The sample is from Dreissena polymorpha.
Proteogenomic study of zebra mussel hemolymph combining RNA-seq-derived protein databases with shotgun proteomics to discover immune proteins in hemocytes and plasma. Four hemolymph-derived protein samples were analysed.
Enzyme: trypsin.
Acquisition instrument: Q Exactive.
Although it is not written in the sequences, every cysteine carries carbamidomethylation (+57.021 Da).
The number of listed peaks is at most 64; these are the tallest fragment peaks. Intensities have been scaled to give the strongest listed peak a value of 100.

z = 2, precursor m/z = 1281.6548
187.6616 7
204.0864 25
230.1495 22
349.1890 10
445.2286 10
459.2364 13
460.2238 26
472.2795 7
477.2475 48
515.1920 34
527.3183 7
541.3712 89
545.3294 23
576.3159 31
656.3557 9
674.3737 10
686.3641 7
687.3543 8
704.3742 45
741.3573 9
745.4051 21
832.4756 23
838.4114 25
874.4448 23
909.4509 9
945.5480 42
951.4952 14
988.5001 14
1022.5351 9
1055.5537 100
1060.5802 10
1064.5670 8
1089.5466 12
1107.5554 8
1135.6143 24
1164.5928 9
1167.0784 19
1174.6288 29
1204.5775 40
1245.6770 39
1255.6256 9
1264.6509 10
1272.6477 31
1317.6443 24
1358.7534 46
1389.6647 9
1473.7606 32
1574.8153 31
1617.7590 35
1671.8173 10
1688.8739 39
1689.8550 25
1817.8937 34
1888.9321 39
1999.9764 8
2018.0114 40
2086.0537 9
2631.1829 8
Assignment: TKTTLEAENTDLANDLKQVQMAK
Est. probability: 0.99
Precursor error: -2.2 ppm; Bonds covered: 17 of 22; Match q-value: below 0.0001; Organism: Dreissena polymorpha
Explained peaks:
  349.19 y3+
  477.25 y4+
  576.32 y5+
  704.37 y6+
  832.48 y7+
  945.55 y8+
  1060.58 y9+
  1174.63 y10+
  1245.68 y11+
  1358.75 y12+
  1473.76 y13+
  1574.82 y14+
  1688.87 y15+
  1817.89 y16+
  909.45 y16++
  1888.93 y17+
  2018.01 y18+
  1167.08 y21++
  230.15 b2+
  545.33 b5+
  674.37 b6+
  745.41 b7+
  874.44 b8+
  988.50 b9+
  1089.55 b10+
  1204.58 b11+
  1317.64 b12+
  1617.76 b15+
  2086.05 b19+
  1107.56 b20++
  459.24 y4-H2O+
  460.22 y4-NH3+
  687.35 y6-NH3+
  1671.82 y15-NH3+
  1999.98 y18-H2O+
  527.32 b5-H2O+
  656.36 b6-H2O+
  1164.59 b21-NH3++
  1272.65 precursor-H2O++
  445.23 TTLE internal